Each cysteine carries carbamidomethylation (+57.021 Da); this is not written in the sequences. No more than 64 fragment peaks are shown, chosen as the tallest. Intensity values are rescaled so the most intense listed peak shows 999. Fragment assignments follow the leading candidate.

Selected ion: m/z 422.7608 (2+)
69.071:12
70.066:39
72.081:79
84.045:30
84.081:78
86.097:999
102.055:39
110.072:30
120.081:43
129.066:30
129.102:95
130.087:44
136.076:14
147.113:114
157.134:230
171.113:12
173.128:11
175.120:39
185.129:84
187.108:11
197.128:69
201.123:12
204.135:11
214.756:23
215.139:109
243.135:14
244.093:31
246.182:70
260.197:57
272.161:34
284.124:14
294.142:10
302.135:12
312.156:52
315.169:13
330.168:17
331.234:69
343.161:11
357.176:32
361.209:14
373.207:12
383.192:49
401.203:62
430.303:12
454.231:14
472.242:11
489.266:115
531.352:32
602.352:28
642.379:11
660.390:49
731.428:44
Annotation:
72.081	immonium V
84.045	immonium E-H2O
84.081	immonium K-NH3
86.097	immonium L/I
102.055	immonium E
129.102	y1-H2O
130.087	y1-NH3
147.113	y1
157.134	a2
171.113	int VA
173.128	int TV-CO
185.129	b2
201.123	int TV
260.197	y2
272.161	int TVA
284.124	int AET-H2O
302.135	int AET
312.156	int ETV-H2O
330.168	int ETV
331.234	y3
401.203	int AETV
430.303	y4
531.352	y5
642.379	y6-H2O
660.390	y6
731.428	y7
Sequence: LAETVAIK
Reliability: 99%
Modified residues: none
Chemical formula: C38H69N9O12
Precursor error: +0.6 ppm
Protein match: Peptidase M20 dimerisation domain-containing protein (DPMN_000796, A0A9D4RS62)

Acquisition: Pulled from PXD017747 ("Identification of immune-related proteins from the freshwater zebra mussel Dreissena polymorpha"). The sample was prepared from Dreissena polymorpha. enzyme=trypsin. Instrument: Q Exactive HF.